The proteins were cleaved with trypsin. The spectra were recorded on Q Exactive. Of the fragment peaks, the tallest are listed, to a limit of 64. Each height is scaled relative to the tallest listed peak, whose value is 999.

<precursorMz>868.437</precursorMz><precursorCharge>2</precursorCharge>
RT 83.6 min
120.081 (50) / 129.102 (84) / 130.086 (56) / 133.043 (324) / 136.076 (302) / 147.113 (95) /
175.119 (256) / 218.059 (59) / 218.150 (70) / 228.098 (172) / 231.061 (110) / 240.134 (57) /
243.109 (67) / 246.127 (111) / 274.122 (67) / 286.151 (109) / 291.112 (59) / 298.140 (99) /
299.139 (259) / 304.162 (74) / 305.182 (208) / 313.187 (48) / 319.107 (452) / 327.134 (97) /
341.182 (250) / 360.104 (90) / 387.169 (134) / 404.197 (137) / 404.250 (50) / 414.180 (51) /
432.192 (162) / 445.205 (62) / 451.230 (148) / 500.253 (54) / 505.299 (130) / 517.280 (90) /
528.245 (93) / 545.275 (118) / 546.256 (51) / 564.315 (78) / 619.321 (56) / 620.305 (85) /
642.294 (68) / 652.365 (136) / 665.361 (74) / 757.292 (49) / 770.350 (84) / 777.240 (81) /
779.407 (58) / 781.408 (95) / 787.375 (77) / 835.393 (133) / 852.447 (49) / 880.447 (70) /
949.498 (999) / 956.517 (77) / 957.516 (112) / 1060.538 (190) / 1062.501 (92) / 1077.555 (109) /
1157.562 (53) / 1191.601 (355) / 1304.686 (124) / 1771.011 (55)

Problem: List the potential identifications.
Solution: TGC(+57.02)LLNQPAEFTVSAK
Match confidence: 99%

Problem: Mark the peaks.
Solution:
immonium F 120.08
y1-18 129.10
y1-17 130.09
immonium C(cam) 133.04
y1 147.11
int GC(+57.02) 218.06
y2 218.15
int NQ 243.11
int C(+57.02)L-28 246.13
int C(+57.02)L 274.12
a3 291.11
int PAE 298.14
y3 305.18
b3 319.11
a4 404.20
y4 404.25
b4-18 414.18
b4 432.19
int PAEF 445.21
y5 505.30
a5 517.28
b5 545.28
int PAEFT 546.26
b6-17 642.29
y6 652.37
b7-17 770.35
y7 781.41
b7 787.38
y8 852.45
y9 949.50
y10-17 1060.54
y10 1077.56
y11 1191.60
y12 1304.69

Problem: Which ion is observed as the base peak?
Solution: The peak at m/z 949.498 belongs to y9, i.e. the last 9 residues (PAEFTVSAK), charge 1+.

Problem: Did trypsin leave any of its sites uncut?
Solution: Count: 0.